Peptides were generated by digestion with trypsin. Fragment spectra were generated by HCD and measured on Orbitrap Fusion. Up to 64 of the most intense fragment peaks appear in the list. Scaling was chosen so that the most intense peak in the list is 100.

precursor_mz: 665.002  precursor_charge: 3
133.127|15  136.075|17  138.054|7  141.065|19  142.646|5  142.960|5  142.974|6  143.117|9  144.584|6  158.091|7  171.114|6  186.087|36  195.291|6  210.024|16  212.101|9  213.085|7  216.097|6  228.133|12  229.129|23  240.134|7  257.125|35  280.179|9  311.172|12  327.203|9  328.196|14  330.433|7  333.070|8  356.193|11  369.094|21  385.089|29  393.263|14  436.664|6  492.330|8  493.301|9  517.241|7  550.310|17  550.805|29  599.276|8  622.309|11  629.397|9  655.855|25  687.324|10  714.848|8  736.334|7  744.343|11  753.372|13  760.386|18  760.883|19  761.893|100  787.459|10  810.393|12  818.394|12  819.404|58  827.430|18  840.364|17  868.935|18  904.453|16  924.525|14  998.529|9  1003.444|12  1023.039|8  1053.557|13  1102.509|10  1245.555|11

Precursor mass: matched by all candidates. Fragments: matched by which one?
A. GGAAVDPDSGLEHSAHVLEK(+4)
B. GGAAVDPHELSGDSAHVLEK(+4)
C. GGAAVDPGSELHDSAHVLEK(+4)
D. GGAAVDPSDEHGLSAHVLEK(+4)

A

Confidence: 99%
Interpreted peaks:
mz,ion
280.179,y2
393.263,y3
492.330,y4
629.397,y5
787.459,y7
924.525,y8
1053.557,y9
655.855,y12^2
761.893,y14^2
819.404,y15^2
868.935,y16^2
904.453,y17^2
186.087,b3
257.125,b4
356.193,b5
133.127,y1-18
753.372,y14-17^2
810.393,y15-18^2
158.091,a3
229.129,a4
328.196,a5
143.117,internal AV-28
171.114,internal AV
213.085,internal DP